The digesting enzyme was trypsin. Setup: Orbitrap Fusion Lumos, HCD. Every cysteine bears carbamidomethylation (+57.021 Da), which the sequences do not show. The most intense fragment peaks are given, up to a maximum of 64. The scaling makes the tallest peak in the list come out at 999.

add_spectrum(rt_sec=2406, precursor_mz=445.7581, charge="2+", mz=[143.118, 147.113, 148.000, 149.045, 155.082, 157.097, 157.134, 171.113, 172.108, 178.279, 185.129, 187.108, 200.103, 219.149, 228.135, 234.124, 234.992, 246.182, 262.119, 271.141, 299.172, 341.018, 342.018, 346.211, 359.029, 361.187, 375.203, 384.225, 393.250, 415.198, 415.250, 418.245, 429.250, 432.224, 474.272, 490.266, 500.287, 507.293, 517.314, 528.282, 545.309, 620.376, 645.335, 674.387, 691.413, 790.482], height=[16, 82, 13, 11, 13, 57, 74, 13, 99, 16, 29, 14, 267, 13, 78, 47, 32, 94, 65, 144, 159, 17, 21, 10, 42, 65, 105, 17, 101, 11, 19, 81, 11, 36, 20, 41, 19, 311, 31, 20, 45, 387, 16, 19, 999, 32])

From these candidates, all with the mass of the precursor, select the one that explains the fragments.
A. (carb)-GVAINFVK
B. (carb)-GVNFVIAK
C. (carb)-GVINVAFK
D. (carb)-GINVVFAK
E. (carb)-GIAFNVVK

(carb)-GVAINFVK, candidate A. Matches (b and y ions) = 12 for A, 5 for B, 5 for C, 2 for D and 5 for E.

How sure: 85%
Ions assigned: 143.118 [int. VA-CO], 147.113 [y1+], 157.134 [int. AI-CO], 171.113 [int. VA], 172.108 [a2+], 185.129 [int. AI], 200.103 [b2+], 228.135 [int. IN], 234.124 [int. NF-CO], 246.182 [y2+], 262.119 [int. NF], 271.141 [b3+], 299.172 [int. AIN], 346.211 [y6++], 361.187 [int. NFV], 375.203 [int. INF], 384.225 [b4+], 393.250 [y3+], 474.272 [int. INFV], 490.266 [y4-NH3+], 507.293 [y4+], 620.376 [y5+], 645.335 [b6+], 674.387 [y6-NH3+], 691.413 [y6+], 790.482 [y7+]